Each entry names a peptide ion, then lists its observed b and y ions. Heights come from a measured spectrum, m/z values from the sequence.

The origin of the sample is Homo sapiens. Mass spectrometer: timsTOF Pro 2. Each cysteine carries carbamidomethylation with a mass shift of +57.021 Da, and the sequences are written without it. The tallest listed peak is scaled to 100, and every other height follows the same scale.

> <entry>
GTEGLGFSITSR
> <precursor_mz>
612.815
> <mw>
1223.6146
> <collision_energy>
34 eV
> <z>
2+
M/Z        Intensity  label
288.119    56.3       b3
345.140    60.2       b4
363.199    10.0       y3
458.225    48.5       b5
476.283    72.3       y4
515.246    48.5       b6
563.315    100.0      y5
662.314    74.0       b7
710.383    58.9       y6
767.405    80.5       y7
880.489    56.7       y8
937.510    51.1       y9
1066.553   71.9       y10
$$$$

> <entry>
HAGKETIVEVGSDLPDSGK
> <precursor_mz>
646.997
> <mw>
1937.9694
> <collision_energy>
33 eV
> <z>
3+
M/Z        Intensity  label
209.103    75.7       b2
266.125    60.5       b3
312.659    71.0       b6(2+)
369.201    100.0      b7(2+)
483.256    71.0       b9(2+)
503.246    85.5       y5
523.262    22.5       b5
532.790    57.2       b10(2+)
601.799    51.8       y12(2+)
604.817    65.9       b12(2+)
616.330    72.8       y6
662.331    52.5       b13(2+)
731.357    40.6       y7
737.394    57.6       b7
818.389    23.2       y8
836.462    27.2       b8
865.944    38.8       y17(2+)
875.411    68.8       y9
965.505    64.1       b9
974.479    25.0       y10
1103.521   14.5       y11
$$$$

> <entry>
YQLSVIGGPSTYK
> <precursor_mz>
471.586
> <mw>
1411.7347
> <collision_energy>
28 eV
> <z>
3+
M/Z        Intensity  label
411.224    100.0      y3
461.256    77.4       y9(2+)
652.330    100.0      y6
709.352    83.3       y7
818.441    23.2       b8
1002.525   61.3       b10
$$$$

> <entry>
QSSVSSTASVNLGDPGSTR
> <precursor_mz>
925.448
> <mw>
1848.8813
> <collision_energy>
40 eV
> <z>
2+
M/Z        Intensity  label
303.130    58.3       b3
402.198    68.8       b4
420.220    81.0       y4
517.273    100.0      y5
632.300    39.8       y6
677.310    50.7       b7
689.321    43.0       y7
748.347    27.6       b8
916.448    54.3       y9
934.448    32.6       b10
1015.517   43.9       y10
1102.549   40.3       y11
1161.575   43.4       b12
1173.586   48.9       y12
1274.634   24.4       y13
1333.623   24.4       b14
1361.666   20.8       y14
$$$$

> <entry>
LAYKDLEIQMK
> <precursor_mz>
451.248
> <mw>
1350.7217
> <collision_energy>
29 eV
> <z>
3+
M/Z        Intensity  label
278.153    84.2       y2
406.212    59.2       y3
502.776    100.0      y8(2+)
519.296    57.2       y4
584.308    84.2       y9(2+)
591.314    69.7       b5
619.826    95.4       y10(2+)
648.339    63.8       y5
876.450    50.0       y7
1004.544   54.0       y8
1167.608   77.0       y9
$$$$

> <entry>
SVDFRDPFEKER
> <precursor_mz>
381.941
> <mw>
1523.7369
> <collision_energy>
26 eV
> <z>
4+
M/Z        Intensity  label
302.135    42.5       b3
354.687    24.0       y5(2+)
403.214    100.0      y6(2+)
432.257    49.3       y3
538.778    59.1       y8(2+)
561.299    79.5       y4
612.312    37.3       y9(2+)
669.826    67.9       y10(2+)
708.367    34.7       y5
720.331    24.7       b6
805.420    41.2       y6
920.447    18.2       y7
$$$$

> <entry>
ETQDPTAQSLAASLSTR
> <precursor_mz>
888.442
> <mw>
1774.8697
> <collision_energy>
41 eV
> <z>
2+
M/Z        Intensity  label
359.156    57.8       b3
363.199    66.8       y3
474.183    73.4       b4
476.283    45.2       y4
571.236    34.2       b5
634.352    100.0      y6
705.389    47.2       y7
743.321    29.6       b7
905.505    47.2       y9
1417.728   34.7       y14
$$$$

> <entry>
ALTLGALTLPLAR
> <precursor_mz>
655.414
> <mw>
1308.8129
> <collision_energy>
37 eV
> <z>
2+
M/Z        Intensity  label
286.176    51.7       b3
456.293    84.0       y4
527.319    40.1       b6
569.377    100.0      y5
670.425    46.7       y6
783.509    55.8       y7
854.535    19.1       b9
854.546    24.0       y8
911.567    51.1       y9
1024.651   23.8       y10
1125.699   25.7       y11
$$$$

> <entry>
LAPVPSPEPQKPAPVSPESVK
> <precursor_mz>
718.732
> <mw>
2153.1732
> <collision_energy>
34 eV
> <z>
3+
M/Z        Intensity  label
282.181    40.8       b3
381.250    12.2       b4
421.735    32.1       y8(2+)
478.302    37.5       b5
505.779    40.2       y10(2+)
559.309    16.2       y5
565.334    18.2       b6
569.827    39.6       y11(2+)
646.341    10.7       y6
662.387    26.6       b7
682.383    38.7       y13(2+)
745.409    17.2       y7
746.904    24.5       y14(2+)
791.430    18.2       b8
795.430    33.3       y15(2+)
838.946    28.4       y16(2+)
842.462    24.3       y8
887.473    100.0      y17(2+)
888.483    81.7       b9
913.499    11.2       y9
937.007    17.8       y18(2+)
985.533    41.0       y19(2+)
1010.552   37.5       y10
1138.647   14.4       y11
1144.636   24.5       b11
$$$$

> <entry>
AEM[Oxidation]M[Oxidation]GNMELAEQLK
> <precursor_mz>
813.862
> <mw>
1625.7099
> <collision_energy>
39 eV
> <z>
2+
M/Z        Intensity  label
260.197    68.6       y2
348.122    74.5       b3
388.255    60.6       y3
495.158    64.9       b4
517.298    85.1       y4
552.179    72.4       b5
588.335    63.8       y5
666.222    100.0      b6
701.419    89.9       y6
797.263    53.7       b7
830.462    12.2       y7
961.502    47.3       y8
1039.389   29.8       b9
1110.426   11.7       b10
1132.567   39.4       y10
$$$$

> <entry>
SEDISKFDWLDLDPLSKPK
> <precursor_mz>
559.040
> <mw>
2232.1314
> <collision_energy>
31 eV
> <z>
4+
M/Z        Intensity  label
244.166    100.0      y2
332.109    48.4       b3
335.218    53.0       y6(2+)
459.293    28.1       y4
461.711    52.7       b8(2+)
572.377    54.4       y5
669.429    43.1       y6
784.456    15.3       y7
922.415    29.7       b8
1012.567   25.2       y9
1108.495   8.5        b9
$$$$

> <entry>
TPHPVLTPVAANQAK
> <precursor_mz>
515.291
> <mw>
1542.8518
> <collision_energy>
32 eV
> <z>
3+
M/Z        Intensity  label
217.113    39.4       b4(2+)
336.167    30.7       b3
346.208    61.0       y3
399.727    80.9       y8(2+)
433.219    62.6       b4
460.251    58.5       y4
506.793    83.4       y10(2+)
531.289    39.0       y5
532.288    68.9       b5
602.326    67.6       y6
645.372    42.3       b6
701.394    77.6       y7
746.420    94.6       b7
798.447    100.0      y8
843.472    40.3       b8
942.541    29.9       b9
$$$$